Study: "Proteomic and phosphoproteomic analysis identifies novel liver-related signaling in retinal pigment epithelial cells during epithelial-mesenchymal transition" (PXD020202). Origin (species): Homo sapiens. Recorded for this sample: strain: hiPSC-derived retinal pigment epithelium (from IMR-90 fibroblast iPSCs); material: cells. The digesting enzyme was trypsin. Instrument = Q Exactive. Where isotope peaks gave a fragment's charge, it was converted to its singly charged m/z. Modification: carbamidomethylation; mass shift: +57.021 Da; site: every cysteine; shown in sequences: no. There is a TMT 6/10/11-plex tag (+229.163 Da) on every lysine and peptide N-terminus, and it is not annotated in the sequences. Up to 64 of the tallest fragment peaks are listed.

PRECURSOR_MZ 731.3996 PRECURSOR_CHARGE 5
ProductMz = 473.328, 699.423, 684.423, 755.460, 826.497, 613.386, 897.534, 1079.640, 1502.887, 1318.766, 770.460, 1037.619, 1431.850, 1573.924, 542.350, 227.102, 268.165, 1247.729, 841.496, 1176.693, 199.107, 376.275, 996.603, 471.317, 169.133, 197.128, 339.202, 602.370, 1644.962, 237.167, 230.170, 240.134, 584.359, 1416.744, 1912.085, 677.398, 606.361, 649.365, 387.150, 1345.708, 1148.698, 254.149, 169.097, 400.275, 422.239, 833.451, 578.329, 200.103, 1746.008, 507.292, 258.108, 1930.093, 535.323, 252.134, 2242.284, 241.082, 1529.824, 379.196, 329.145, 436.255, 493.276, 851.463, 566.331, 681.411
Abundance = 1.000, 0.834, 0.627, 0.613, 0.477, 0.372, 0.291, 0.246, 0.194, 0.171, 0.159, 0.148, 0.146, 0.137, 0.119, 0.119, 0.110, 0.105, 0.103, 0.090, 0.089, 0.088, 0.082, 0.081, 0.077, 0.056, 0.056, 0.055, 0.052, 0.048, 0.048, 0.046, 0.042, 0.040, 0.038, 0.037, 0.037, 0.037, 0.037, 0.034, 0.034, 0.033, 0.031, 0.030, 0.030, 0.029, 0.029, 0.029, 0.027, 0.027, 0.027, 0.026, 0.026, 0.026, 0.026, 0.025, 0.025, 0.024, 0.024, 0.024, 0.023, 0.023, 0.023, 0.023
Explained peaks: [(169.097, "int. PA"), (169.133, "int. PV-CO"), (197.128, "int. PV"), (199.107, "int. EP-CO"), (200.103, "int. AQ"), (227.102, "int. EP"), (230.170, "tag ion"), (237.167, "y2++"), (240.134, "int. PAA"), (258.108, "int. QE"), (268.165, "int. PVA"), (329.145, "int. AQE"), (339.202, "int. PVAA"), (376.275, "y1"), (387.150, "int. QEE"), (400.275, "b2"), (436.255, "int. PVAAP"), (471.317, "b3"), (473.328, "y2"), (542.350, "b4"), (584.359, "y3-H2O"), (602.370, "y3"), (613.386, "b5"), (681.411, "y4-H2O"), (684.423, "b6"), (699.423, "y4"), (755.460, "b7"), (770.460, "y5"), (826.497, "b8"), (841.496, "y6"), (897.534, "b9"), (996.603, "b10"), (1037.619, "y8"), (1079.640, "b11-H3PO4"), (1176.693, "b12-H3PO4"), (1247.729, "b13-H3PO4"), (1318.766, "b14-H3PO4"), (1345.708, "b13"), (1416.744, "b14"), (1431.850, "b15-H3PO4"), (1502.887, "b16-H3PO4"), (1529.824, "b15"), (1573.924, "b17-H3PO4"), (1644.962, "b18-H3PO4"), (1746.008, "b19-H3PO4")]
Possible peptides:
  AVAAAAAAAVT[Phospho]PAAIAAATTTLAQEEPVAAPEPK (99%)
Formula: C153[13C]8H269N38[15N]2O53P
Calculated mass: 3651.9530 Da
Precursor mass error: +2.3 ppm
Intensity explained: 93%
Backbone bonds with an ion: 19 of 33
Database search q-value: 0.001
Source protein: Serine/arginine repetitive matrix protein 1 (SRRM1, Q8IYB3)
Protein positions: 836-869
Protein's organism: Homo sapiens
Observed mass: 3651.962 Da